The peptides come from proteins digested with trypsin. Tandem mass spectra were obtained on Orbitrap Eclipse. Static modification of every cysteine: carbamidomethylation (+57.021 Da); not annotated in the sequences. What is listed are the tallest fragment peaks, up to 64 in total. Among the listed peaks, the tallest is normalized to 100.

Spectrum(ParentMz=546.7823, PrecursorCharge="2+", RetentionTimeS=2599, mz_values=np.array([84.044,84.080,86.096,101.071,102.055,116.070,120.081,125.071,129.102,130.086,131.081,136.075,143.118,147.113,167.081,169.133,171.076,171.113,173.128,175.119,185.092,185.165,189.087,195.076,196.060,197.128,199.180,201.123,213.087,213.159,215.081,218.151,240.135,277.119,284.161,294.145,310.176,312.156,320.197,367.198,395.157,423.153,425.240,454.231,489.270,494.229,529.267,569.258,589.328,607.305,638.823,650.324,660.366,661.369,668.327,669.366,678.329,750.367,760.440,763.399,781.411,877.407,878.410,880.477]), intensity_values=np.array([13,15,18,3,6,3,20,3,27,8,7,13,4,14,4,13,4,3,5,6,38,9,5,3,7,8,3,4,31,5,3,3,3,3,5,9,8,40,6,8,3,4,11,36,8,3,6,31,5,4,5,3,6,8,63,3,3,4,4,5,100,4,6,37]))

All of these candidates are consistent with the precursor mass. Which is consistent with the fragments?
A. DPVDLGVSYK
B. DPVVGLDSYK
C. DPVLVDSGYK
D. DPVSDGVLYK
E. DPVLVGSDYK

C: DPVLVDSGYK.

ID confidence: high
Explained peaks: 147.113 -> y1 | 310.176 -> y2 | 367.198 -> y3 | 454.231 -> y4 | 569.258 -> y5 | 668.327 -> y6 | 781.411 -> y7 | 880.477 -> y8 | 489.270 -> y9^2+ | 213.087 -> b2 | 312.156 -> b3 | 425.240 -> b4 | 129.102 -> y1-18 | 130.086 -> y1-17 | 763.399 -> y7-18 | 195.076 -> b2-18 | 294.145 -> b3-18 | 185.092 -> a2 | 284.161 -> a3 | 169.133 -> internal PV-28 | 185.165 -> internal VL-28 | 197.128 -> internal PV | 213.159 -> internal VL | 423.153 -> internal DSGY | 84.080 -> imm. K-17 | 86.096 -> imm. L/I | 136.075 -> imm. Y